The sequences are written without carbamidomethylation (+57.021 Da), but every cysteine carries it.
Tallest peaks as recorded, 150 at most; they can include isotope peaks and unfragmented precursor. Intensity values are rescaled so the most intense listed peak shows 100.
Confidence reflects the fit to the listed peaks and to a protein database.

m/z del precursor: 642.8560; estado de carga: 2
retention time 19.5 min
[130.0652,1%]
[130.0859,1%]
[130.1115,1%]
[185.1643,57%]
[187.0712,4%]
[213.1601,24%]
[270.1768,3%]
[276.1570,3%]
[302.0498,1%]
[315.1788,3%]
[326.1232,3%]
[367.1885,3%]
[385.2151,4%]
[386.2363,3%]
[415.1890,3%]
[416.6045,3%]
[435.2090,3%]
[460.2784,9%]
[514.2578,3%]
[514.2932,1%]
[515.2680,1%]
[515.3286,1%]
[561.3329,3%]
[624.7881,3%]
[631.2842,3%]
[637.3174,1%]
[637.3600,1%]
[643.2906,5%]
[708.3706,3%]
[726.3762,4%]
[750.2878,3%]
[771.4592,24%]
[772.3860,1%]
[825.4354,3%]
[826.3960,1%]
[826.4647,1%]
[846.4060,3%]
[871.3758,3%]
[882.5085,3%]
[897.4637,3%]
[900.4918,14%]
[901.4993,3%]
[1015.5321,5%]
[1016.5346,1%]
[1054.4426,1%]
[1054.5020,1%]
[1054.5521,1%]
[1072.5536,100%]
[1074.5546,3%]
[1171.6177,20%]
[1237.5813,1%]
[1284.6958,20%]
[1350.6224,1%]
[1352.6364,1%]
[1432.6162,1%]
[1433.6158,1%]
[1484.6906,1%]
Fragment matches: 276.16 -> y2 +EK, 460.28 -> y4 +LA, 561.33 -> y5 +T, 771.46 -> y7 +PL, 386.24 -> y7(2+), 900.49 -> y8 +E, 1015.53 -> y9 +D, 1072.55 -> y10 +G, 1171.62 -> y11 +V, 213.16 -> b2 +IV, 270.18 -> b3 +G, 385.22 -> b4 +D, 514.26 -> b5 +E, 825.44 -> b8 +PLT, 130.09 -> y1-17, 882.51 -> y8-18, 1054.55 -> y10-18, 185.16 -> a2, 901.50 -> y8 M+1, 1016.53 -> y9 M+1
Suggested sequence: IVGDEPLTLAEK [99%]
Modifications: none; Elemental formula: C57H97N13O20; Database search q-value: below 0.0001; Neutral mass: 1283.697 Da

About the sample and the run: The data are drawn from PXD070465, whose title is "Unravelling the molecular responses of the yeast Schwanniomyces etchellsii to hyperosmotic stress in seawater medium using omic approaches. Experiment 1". Cells lysed, protein cleaned on 1D SDS-PAGE gel, trypsin digestion; nanoLC C18, 45 min gradient, TripleTOF 6600plus in SWATH mode, spectral library from gel slices. Sample conditions: organism: Schwanniomyces etchellsii; strain: CECT 11406; material: yeast cells. Digested with trypsin. Acquired on TripleTOF 6600+.